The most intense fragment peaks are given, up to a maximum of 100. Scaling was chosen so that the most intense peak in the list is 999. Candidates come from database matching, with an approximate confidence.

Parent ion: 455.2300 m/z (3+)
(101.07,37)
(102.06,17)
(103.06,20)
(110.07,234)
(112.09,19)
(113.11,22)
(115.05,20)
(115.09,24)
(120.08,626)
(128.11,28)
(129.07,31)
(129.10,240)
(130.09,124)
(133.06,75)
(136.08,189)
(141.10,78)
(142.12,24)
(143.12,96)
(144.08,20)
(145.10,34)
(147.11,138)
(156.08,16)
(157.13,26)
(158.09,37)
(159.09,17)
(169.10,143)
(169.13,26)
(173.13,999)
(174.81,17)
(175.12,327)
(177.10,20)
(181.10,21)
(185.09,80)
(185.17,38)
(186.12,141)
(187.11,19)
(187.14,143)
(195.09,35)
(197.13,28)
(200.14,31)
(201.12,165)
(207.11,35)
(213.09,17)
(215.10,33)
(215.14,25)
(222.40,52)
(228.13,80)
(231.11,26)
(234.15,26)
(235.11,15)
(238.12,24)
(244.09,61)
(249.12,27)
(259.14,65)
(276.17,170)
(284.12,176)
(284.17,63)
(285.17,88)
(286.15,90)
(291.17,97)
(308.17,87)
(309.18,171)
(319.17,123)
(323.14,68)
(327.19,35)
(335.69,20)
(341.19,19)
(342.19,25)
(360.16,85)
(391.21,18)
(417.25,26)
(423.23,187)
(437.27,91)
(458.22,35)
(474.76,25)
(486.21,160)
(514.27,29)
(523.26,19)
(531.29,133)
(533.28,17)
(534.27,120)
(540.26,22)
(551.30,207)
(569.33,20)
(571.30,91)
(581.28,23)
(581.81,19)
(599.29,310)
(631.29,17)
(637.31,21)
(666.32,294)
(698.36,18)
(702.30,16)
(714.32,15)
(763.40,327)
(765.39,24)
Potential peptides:
  GAHGYLVDQFTR: 99%
PTMs: none
Molecular formula: C61H90N18O18
Calculated mass: 1362.6680 Da
Precursor error: +0.1 ppm
Share of listed intensity explained: 39%
Backbone bonds with an ion: 9 of 11
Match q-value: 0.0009
Neutral mass: 1362.668 Da
Cleavage: one end was not made by the enzyme
Ions assigned:
ion	m/z
a2	101.07
imm H	110.07
imm R-NH3	112.09
imm F	120.08
b2	129.07
imm Y	136.08
y1-NH3	158.09
y1	175.12
y2-NH3	259.14
y2	276.17
b4	323.14
y3	423.23
a5	458.22
b5	486.21
y4-H2O	533.28
y4-NH3	534.27
y4	551.30
a6	571.30
b6-H2O	581.28
b6	599.29
y5	666.32
b7	698.36
y6	765.39

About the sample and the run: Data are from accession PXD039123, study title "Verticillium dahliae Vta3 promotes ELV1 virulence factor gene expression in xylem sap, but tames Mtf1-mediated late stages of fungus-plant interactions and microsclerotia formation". The specimen is from Verticillium dahliae JR2. Conditions of this sample: strain: JR2; material: mycelium; medium: potato dextrose medium; time: 5 days growth; extract: GFP-Trap pull-down eluate. Peptides were produced with trypsin as the protease. Run on Q Exactive HF. Fragment peaks have been charge-reduced to 1+ wherever their charge could be determined.